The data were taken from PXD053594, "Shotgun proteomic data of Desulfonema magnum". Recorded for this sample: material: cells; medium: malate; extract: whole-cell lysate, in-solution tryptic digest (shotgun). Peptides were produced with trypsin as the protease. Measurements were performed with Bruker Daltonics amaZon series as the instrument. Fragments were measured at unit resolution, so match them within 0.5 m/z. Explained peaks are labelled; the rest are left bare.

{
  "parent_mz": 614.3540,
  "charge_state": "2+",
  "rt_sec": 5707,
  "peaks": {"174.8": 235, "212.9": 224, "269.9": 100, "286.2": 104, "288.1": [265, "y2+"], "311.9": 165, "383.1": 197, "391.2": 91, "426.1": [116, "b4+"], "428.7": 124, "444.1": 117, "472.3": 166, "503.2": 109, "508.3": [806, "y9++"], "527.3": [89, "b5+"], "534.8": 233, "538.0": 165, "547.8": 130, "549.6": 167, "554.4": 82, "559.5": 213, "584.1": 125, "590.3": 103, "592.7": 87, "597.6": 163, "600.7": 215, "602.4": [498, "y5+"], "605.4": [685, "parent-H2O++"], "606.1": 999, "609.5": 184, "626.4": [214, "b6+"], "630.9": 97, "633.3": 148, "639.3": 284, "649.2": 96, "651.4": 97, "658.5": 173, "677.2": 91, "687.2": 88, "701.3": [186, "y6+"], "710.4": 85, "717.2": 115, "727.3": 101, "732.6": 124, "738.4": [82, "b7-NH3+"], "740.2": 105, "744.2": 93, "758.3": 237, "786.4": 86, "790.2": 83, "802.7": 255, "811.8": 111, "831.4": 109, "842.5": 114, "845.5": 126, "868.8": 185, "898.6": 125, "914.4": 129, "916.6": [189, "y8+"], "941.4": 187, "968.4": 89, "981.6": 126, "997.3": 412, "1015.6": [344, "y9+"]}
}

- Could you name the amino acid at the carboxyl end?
  Arginine, R.

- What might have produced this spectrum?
  1. VLVNTVENALR (prob. 99%)

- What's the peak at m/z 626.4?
  Ion: b6+. m/z: 626.4. Corresponds to the first 6 residues (VLVNTV), charge 1+.

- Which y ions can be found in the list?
  y2, y5, y6, y8 and y9.

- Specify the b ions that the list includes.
  b4, b5 and b6.